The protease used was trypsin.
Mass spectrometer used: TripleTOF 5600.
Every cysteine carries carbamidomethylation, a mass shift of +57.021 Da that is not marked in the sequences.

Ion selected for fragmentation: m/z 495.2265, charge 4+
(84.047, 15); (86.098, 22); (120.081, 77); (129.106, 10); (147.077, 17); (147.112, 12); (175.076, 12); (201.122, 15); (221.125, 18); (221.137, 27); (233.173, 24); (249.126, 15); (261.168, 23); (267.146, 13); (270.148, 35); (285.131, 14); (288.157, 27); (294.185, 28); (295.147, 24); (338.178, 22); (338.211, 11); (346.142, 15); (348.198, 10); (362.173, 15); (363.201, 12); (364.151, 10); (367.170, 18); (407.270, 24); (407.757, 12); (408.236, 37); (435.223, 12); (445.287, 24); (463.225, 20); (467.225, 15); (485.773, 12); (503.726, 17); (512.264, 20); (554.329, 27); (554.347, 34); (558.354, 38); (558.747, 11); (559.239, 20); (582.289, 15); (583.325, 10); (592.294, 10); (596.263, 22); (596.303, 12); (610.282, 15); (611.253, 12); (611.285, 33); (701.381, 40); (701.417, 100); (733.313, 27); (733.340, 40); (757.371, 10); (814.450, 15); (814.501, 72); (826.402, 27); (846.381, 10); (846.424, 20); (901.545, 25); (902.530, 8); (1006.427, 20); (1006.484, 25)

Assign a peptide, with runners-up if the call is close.
TFVDFFSQCLHEEYR
Confidence: 99%

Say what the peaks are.
86.098 immonium L/I | 120.081 immonium F | 221.125 a2 | 249.126 b2 | 338.178 y2 | 348.198 b3 | 362.173 internal-FVD | 367.170 y5^2 | 435.223 a4 | 463.225 b4 | 467.225 y3 | 503.726 y7^2 | 558.747 y8-H2O^2 | 559.239 y8-NH3^2 | 596.263 y4 | 610.282 b5 | 611.285 y9^2 | 733.340 y5 | 757.371 b6 | 846.424 y6 | 1006.427 y7